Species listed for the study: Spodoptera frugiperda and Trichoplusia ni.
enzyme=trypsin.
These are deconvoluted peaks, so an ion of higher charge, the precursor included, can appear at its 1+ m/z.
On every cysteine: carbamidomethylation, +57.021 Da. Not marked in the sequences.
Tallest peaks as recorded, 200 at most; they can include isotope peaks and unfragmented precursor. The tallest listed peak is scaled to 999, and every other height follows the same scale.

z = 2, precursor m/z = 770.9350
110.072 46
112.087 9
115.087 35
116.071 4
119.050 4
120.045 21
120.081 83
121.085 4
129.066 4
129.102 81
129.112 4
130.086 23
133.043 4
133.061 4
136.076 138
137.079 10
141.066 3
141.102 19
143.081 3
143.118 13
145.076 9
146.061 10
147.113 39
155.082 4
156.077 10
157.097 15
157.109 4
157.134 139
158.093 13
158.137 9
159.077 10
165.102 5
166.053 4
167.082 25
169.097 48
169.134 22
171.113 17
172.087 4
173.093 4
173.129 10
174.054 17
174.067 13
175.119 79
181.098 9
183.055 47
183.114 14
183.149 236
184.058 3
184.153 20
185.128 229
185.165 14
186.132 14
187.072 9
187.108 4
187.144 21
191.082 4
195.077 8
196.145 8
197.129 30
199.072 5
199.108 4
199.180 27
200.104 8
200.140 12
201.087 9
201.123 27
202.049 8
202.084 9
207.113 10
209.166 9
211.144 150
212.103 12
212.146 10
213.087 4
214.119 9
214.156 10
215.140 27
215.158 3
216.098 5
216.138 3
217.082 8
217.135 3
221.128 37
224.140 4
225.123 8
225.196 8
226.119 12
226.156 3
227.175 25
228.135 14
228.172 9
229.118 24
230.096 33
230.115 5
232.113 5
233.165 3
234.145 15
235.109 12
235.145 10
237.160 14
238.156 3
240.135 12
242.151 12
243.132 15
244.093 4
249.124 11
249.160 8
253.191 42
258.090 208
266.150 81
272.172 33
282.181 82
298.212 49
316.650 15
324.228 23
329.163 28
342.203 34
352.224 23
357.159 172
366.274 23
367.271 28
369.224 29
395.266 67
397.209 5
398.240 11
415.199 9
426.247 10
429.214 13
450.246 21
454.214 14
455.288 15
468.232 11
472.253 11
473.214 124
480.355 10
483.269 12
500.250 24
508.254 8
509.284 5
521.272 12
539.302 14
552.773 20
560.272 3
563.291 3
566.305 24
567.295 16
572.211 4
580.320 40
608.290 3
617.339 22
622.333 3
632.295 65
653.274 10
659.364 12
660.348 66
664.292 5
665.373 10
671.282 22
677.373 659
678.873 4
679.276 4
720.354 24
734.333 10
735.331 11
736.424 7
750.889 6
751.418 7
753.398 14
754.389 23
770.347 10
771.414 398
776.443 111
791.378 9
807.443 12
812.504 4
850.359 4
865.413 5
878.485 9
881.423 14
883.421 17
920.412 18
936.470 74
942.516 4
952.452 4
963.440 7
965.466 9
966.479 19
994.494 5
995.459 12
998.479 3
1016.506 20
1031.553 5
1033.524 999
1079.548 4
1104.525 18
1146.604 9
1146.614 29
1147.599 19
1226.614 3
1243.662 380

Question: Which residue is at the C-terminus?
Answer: The residue is arginine (R).

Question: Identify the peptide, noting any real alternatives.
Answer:
#1 ALLPLPCVPPGPGPR [0.99]

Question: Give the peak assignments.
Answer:
  112.09 Imm-R-NH3
  129.11 Imm-R
  133.04 Imm-C(cam)
  155.08 internal PG
  157.11 y_1-H2O+
  157.13 a_2+
  158.09 y_1-NH3+
  158.14 a_2+ M+1
  169.13 internal VP-CO
  175.12 y_1+
  183.15 internal LP-CO
  184.15 internal LP-CO M+1
  185.13 b_2+
  186.13 b_2+ M+1
  197.13 internal VP
  199.18 internal LL-CO
  211.14 internal LP
  212.10 internal GPG
  212.15 internal LP M+1
  227.18 internal LL
  230.10 internal PC-CO
  258.09 internal PC
  272.17 y_2+
  298.21 b_3+
  324.23 internal LLP
  357.16 internal PCV
  367.27 a_4+
  395.27 b_4+
  426.25 y_4+
  454.21 internal PCVP
  483.27 y_5+
  563.29 y_6-NH3+
  567.30 internal PLPCV
  580.32 y_6+
  608.29 internal PCVPPG
  622.33 y_12++
  660.35 y_7-NH3+
  677.37 y_7+
  678.87 y_13++
  776.44 y_8+
  936.47 y_9+
  1016.51 y_10-NH3+
  1033.52 y_10+
  1146.61 y_11+
  1243.66 y_12+

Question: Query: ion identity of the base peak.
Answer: m/z 1033.524 is labelled y_10+, which refers to the last 10 residues (PCVPPGPGPR), charge 1+.

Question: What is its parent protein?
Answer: Rac GTPase-activating protein 1 (LOC118269484, A0A9R0EK64, Spodoptera frugiperda), residues 361 to 375.

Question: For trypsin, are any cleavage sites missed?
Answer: Zero missed sites.